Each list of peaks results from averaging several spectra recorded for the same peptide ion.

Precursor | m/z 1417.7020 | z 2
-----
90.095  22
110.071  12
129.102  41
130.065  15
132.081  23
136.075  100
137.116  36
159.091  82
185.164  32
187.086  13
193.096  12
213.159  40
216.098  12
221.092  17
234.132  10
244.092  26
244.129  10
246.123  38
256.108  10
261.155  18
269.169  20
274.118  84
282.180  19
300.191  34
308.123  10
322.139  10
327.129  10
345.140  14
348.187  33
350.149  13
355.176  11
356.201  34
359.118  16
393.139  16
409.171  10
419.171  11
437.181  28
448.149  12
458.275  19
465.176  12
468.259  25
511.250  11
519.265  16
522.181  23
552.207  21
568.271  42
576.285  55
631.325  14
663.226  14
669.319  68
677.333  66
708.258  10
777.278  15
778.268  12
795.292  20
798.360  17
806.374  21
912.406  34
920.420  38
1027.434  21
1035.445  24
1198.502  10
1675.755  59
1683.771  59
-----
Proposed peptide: AGIALNDNFVK(+8)LVSWYDNETGYSNK(+8)
Posterior probability: 0.90
From protein: Glyceraldehyde-3-phosphate dehydrogenase A (gapA, P0A9B2) | Taxon: Escherichia coli | Order not shown by the fragments: A1-K11, L12-W15, N24-K25
Peak labels: 136.075: Imm-Y; 137.116: y1-H2O; 159.091: Imm-W; 269.169: y2; 282.180: int LVS-H2O; 300.191: int LVS; 308.123: int GYS; 322.139: int TGY; 327.129: int NET-H2O; 345.140: int NET; 356.201: y3; 359.118: int DNE; 393.139: int YDN; 409.171: int TGYS; 419.171: int SWY-H2O; 437.181: int SWY; 465.176: int WYD; 519.265: y4; 522.181: int YDNE; 552.207: int SWYD; 576.285: y5; 677.333: y6; 806.374: y7; 920.420: y8; 1035.445: y9; 1198.502: y10; 1683.771: y14

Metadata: Taxonomy: Escherichia coli. The technique used to fragment the peptides was HCD.